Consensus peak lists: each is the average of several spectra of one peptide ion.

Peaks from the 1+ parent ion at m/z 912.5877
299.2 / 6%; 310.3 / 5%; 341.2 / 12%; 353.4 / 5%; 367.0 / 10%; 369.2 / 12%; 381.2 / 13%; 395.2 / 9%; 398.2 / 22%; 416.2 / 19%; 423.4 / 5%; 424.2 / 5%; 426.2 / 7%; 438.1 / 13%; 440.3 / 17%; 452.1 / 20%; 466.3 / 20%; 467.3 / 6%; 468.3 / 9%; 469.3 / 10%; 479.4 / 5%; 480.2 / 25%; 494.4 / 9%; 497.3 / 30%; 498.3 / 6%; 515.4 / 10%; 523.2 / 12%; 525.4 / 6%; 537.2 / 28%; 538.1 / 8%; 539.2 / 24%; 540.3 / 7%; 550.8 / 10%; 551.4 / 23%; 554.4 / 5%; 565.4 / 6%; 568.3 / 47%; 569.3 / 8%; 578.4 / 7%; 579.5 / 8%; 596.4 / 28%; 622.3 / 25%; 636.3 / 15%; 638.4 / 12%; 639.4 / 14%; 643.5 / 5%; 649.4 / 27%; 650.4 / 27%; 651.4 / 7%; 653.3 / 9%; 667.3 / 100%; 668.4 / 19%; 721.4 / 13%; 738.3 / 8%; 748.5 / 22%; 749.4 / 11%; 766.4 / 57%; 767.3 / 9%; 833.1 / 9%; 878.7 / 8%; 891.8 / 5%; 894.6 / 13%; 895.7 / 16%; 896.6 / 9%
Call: VGLQVVAVK
Est. probability: 99%
Modified residues: none; Cleavages seen: 5 of 8; Source protein: 60 kDa heat shock protein, mitochondrial (Hspd1, P63039); Residues: 293-301; Residues whose order the peaks leave open: V1-Q4
Fragment ions: 416.2 [y(4)]; 515.4 [y(5)]; 398.2 [b(4)]; 497.3 [b(5)]; 596.4 [b(6)]; 667.3 [b(7)]; 766.4 [b(8)]; 299.2 [y(3)-18]; 649.4 [b(7)-18]; 748.5 [b(8)-18]; 469.3 [a(5)]; 568.3 [a(6)]; 639.4 [a(7)]; 498.3 [b(5) iso1]; 668.4 [b(7) iso1]; 749.4 [b(8)-18 iso1]; 767.3 [b(8) iso1]

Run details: Sampled organism(s): Rattus norvegicus. MS/MS fragmentation: CID. Fragments were measured at unit resolution, so match them within 0.5 m/z.